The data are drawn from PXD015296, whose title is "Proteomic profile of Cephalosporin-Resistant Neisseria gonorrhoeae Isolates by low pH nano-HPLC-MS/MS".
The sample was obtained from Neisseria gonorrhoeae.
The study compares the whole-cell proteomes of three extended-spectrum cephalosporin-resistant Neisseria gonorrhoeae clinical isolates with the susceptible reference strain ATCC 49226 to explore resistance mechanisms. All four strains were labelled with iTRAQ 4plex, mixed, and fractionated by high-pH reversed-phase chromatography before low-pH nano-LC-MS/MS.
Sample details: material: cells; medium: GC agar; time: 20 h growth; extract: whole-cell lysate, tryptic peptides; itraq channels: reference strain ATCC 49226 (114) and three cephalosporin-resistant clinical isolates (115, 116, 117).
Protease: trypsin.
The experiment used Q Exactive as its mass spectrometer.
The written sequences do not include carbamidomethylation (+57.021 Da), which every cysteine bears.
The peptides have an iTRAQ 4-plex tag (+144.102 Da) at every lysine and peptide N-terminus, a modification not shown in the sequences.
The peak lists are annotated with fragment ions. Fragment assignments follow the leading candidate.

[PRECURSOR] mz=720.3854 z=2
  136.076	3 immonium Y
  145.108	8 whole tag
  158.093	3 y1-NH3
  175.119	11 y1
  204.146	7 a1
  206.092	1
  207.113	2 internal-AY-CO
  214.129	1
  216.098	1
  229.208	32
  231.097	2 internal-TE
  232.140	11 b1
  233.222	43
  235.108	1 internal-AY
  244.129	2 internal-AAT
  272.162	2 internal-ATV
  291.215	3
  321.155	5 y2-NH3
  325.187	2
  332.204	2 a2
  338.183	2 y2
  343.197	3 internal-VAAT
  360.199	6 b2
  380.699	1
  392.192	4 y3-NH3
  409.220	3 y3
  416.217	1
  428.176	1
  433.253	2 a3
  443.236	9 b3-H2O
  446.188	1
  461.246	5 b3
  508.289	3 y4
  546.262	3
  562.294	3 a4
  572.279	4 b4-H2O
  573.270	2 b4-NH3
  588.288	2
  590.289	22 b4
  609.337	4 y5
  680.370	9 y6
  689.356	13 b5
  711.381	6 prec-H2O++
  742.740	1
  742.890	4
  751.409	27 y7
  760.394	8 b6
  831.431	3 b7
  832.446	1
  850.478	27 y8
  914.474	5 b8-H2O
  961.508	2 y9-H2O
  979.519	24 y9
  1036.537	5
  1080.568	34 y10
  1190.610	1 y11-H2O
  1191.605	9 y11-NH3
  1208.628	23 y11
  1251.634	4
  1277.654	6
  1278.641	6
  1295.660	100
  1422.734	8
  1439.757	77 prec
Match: SQTEVAATVAYR
Confidence: secure, 99%
Formula: C59[13C]3H102N17[15N]O21
Bonds covered: 11 of 11
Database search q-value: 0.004
Precursor neutral mass: 1438.756 Da
Order not fixed by the main ion series: none